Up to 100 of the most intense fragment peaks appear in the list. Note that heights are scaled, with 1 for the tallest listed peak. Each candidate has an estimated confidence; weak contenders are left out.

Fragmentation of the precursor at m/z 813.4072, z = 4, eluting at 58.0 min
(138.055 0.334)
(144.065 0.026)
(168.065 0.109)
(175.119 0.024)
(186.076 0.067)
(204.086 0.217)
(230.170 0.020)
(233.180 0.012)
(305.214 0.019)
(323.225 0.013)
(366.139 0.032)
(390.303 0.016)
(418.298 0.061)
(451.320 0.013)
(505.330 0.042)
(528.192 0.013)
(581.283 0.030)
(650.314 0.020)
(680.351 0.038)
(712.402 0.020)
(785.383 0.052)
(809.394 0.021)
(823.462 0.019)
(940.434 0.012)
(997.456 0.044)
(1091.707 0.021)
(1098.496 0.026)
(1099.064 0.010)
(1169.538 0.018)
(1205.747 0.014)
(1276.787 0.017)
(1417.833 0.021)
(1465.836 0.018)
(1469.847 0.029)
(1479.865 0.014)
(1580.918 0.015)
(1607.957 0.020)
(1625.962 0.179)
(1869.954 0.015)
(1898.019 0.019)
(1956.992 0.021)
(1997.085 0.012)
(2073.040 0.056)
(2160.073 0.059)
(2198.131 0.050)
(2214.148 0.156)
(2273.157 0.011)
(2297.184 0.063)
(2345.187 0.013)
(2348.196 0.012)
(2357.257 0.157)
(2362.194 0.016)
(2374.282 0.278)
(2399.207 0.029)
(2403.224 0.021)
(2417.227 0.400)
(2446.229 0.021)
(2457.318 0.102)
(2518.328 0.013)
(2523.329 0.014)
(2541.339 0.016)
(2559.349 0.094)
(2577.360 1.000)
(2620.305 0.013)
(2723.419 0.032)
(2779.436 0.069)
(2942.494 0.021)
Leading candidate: [TMTpro]-ISPGK[TMTpro]N[Glycan:HexNAc2Hex2Fuc1]ATGMEVGWYR
Match confidence: 90%
Also possible: none in contention
Modifications: a TMTpro tag on the N-terminus, a TMTpro tag on K5 and an N-glycan of composition HexNAc2Hex2Fuc1 on N6
Chemical formula: C128[13C]14H226N26[15N]4O53S
Error: +0.4 ppm
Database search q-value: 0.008
Protein: Myelin-oligodendrocyte glycoprotein (Mog, Q63345)
Organism: Rattus norvegicus
Observed mass: 3249.600 Da
Order not shown by the fragments: P3-K5, G13-Y15
Peaks accounted for: Y1 (2577.36) | HexNAc fragment oxonium (138.06) | Y0 (2374.28) | HexNAc oxonium (204.09) | HexNAc-2H2O oxonium (168.07) | HexNAc-H2O oxonium (186.08) | b1 (418.30) | y8 (997.46) | b2 (505.33) | y5 (680.35) | Y1+Fuc (2723.42) | HexHexNAc oxonium (366.14) | y4 (581.28) | y9 (1098.50) | HexNAc fragment oxonium (144.07) | y1 (175.12) | Y3 (2942.49) | b5 (1091.71) | y15 (1956.99) | y6 (809.39) | b9-NH3 (1417.83) | intact tag (305.21) | y10 (1169.54) | b7 (1276.79) | a1 (390.30) | y14 (1869.95) | b6 (1205.75) | Hex2HexNAc oxonium (528.19) | y7 (940.43)

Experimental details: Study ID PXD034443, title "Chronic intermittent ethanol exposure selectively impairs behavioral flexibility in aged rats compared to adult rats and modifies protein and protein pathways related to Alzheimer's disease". Origin (species): Rattus norvegicus. Sample details: material: hippocampus; time: aged (70 weeks old at start); tmt mix: ethanol gavage and water gavage rats; fraction: 11. Cleaved with trypsin. The instrument in this experiment was Q Exactive HF.